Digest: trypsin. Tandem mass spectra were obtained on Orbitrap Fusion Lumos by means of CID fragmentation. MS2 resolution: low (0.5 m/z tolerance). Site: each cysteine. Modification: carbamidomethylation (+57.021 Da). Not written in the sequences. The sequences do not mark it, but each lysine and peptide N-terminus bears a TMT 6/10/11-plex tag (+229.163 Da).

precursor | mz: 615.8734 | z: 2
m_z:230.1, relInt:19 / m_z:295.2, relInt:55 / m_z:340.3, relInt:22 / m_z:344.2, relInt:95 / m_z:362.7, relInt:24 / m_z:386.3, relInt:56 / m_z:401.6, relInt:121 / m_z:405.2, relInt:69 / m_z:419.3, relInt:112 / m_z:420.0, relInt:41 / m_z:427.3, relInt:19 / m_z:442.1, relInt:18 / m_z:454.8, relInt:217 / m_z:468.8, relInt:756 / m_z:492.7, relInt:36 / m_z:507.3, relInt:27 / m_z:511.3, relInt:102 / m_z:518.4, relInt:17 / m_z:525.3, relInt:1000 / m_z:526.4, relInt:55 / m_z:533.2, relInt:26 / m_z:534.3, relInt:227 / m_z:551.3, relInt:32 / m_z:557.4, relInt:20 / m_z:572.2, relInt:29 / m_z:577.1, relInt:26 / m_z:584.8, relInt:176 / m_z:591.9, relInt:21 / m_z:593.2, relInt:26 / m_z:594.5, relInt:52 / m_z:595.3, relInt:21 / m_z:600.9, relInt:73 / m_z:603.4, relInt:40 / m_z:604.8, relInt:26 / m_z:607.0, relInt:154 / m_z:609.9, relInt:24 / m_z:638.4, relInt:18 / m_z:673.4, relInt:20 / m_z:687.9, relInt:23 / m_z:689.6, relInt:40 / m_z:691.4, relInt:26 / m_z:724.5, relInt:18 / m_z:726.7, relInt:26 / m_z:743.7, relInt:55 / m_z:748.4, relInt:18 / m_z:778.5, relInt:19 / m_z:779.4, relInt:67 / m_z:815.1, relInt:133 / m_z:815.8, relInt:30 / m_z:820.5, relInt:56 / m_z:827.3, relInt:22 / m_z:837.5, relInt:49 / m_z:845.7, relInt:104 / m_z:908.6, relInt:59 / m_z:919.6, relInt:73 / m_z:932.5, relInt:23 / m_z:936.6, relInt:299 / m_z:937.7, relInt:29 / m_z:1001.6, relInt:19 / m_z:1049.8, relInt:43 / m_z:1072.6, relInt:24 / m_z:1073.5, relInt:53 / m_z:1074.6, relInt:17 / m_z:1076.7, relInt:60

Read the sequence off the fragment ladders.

The precursor's neutral mass is 1229.732 Da, given m/z 615.8734 and charge 2+.

The y ions, taken from the C-terminus, build up from water plus a proton (19.018):
y2 295.2: +276.2 = maybe E + F, or E + M(+15.99), or L/I + Y; order not shown
y4 507.3: +212.1 = maybe D + P, or L/I + V; order not shown
y5 594.5: +87.2 = S
y6 691.4: +96.9 = P
y8 845.7: +154.3 = maybe G + P; order not shown
Gap between the last y ion and the whole peptide (MH+): 385.0 = R with the terminal +229.16

Take a proton (1.007) as the start and read the b series from the N-terminus:
b1 386.3: +385.3 = R with the terminal +229.16
b? 724.5: +338.2 = an unassigned stretch
b? 837.5: +113.0 = L/I
b? 936.6: +99.1 = V
b? 1049.8: +113.2 = L/I
Subtract the last b ion from the whole peptide (MH+, less water): 162.9 = Y

So far the sequence reads R{154.3}PSLVLY, with masses in place of the unread parts. L stands for leucine or isoleucine, which have the same mass.

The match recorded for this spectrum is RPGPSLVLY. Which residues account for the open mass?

154.3: PG, 154.074 by calculation
The whole peptide comes to 1229.733 Da, against 1229.732 measured.

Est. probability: 99%
Assigned peaks: 295.2 = y2 | 386.3 = b1 | 419.3 = b6^2 | 468.8 = b7^2 | 507.3 = y4 | 525.3 = b8^2 | 594.5 = y5 | 607.0 = precursor-18^2 | 673.4 = y6-18 | 691.4 = y6 | 724.5 = b5 | 820.5 = b6-17 | 837.5 = b6 | 845.7 = y8 | 908.6 = a7 | 919.6 = b7-17 | 936.6 = b7 | 937.7 = b7 13C | 1049.8 = b8